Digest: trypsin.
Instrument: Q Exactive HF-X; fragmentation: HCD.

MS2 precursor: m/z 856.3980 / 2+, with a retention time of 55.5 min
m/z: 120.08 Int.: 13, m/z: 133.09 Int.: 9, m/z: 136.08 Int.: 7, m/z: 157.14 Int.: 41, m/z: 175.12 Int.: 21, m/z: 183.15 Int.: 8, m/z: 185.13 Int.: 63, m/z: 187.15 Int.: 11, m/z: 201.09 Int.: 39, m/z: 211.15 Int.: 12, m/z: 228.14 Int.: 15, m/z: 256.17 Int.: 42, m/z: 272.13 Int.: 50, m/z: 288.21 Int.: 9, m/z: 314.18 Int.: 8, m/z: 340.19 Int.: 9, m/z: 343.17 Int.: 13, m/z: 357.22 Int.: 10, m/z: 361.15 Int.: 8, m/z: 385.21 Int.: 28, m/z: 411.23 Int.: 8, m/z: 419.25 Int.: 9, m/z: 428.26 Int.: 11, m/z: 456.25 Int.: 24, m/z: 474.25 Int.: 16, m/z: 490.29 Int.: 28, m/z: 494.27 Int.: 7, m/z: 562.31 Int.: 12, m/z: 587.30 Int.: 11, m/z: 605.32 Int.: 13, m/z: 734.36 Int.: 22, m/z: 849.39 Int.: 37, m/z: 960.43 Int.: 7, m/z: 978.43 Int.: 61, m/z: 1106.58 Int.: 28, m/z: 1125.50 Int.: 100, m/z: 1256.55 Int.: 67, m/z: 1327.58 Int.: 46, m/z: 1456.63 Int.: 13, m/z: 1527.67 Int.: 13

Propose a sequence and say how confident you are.
ALAEAMFEDEDAMIR, 0.99

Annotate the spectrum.
y1 +R 175.12, y2 +I 288.21, y3 +M 419.25, y4 +A 490.29, y5 +D 605.32, y7 +DE 849.39, y9 +FE 1125.50, y10 +M 1256.55, y11 +A 1327.58, y12 +E 1456.63, y13 +A 1527.67, b2 +AL 185.13, b3 +A 256.17, b4 +E 385.21, b5 +A 456.25, b6 +M 587.30, b7 +F 734.36, b9 +ED 978.43, b9-H2O 960.43, a2 157.14, a4 357.22, a5 428.26, int AE 201.09, int AEA 272.13, int LAE 314.18, F immonium 120.08